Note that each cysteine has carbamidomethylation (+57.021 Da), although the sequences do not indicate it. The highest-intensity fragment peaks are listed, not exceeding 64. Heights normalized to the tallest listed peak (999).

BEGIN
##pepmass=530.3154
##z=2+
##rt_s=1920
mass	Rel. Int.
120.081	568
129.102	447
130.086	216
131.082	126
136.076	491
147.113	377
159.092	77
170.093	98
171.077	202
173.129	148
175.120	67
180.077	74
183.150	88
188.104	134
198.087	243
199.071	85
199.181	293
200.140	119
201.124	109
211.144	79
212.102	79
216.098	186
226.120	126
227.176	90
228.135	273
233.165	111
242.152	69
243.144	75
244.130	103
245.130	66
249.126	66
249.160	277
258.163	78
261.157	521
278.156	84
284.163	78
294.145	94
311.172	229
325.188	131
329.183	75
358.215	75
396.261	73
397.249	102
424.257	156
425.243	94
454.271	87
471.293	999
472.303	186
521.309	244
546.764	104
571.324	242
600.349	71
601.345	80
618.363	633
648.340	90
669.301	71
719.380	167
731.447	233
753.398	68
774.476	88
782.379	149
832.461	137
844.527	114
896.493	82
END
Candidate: QSIIFPLNK
ID confidence: 99%
Alternative assignments: none in contention
PTMs: none; Mass error: +3.6 ppm; Matched intensity: 68%; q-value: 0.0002; Neutral mass: 1058.616 Da
What each peak is:
y1: 147.113
y2: 261.157
y4: 471.293
y5: 618.363
y6: 731.447
y7: 844.527
b2: 216.098
b3: 329.183
y1-H2O: 129.102
y1-NH3: 130.086
y2-H2O: 243.144
y2-NH3: 244.130
y4-NH3: 454.271
b2-H2O: 198.087
b2-NH3: 199.071
b3-H2O: 311.172
b4-H2O: 424.257
b4-NH3: 425.243
b5-H2O: 571.324
b8-NH3: 896.493
a2: 188.104
precursor-H2O++: 521.309
int SI-CO: 173.129
int PL-CO: 183.150
int II-CO: 199.181
int LN-CO: 200.140
int SI: 201.124
int PL: 211.144
int II: 227.176
int LN: 228.135
int FP: 245.130
int PLN: 325.188
int IFP: 358.215
imm. F: 120.081

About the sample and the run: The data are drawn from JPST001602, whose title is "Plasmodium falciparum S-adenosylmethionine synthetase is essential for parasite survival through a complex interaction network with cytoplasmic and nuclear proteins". Biotin labelling (50 µM); streptavidin bead enrichment; SP3 tryptic digestion; nanoLC on HSS-T3 C18 with a 40-min gradient; Orbitrap Exploris 480 positive-mode DDA Top10; label-free quantification in MaxQuant; three technical replicates. Proteins were cut into peptides with trypsin. Fragmentation method: HCD.